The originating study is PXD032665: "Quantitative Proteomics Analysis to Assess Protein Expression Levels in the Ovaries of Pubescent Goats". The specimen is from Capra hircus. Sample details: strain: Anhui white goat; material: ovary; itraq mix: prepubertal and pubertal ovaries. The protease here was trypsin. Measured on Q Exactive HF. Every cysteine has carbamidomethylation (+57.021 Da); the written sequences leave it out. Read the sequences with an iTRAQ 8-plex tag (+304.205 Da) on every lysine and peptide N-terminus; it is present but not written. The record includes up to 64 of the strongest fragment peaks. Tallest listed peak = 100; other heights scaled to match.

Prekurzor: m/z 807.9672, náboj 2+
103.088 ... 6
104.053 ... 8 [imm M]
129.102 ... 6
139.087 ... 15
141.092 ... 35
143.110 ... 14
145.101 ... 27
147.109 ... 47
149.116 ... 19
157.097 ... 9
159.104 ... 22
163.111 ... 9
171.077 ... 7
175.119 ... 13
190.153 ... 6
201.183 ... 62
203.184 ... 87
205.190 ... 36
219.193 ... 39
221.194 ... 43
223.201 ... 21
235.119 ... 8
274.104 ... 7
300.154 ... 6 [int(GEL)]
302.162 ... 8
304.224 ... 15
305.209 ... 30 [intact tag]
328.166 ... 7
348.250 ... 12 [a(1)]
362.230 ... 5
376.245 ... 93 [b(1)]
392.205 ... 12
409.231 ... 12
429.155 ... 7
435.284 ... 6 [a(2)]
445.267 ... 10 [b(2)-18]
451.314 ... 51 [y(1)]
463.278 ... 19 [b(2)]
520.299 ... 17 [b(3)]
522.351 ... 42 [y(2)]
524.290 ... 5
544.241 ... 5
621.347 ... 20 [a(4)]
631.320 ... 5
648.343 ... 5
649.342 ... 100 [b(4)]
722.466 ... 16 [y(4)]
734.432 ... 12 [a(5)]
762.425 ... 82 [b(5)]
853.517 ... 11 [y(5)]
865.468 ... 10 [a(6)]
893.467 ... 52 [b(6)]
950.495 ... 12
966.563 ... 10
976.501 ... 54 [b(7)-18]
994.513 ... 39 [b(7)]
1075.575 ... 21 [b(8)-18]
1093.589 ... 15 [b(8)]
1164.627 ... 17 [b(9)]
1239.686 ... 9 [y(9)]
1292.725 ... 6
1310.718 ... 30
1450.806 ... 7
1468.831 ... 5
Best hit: ASGELMTVAK
Confidence: near certain
PTMs: only the fixed ones; Matched intensity: 52%; Bonds covered: 9 of 9; Residues whose order the peaks leave open: none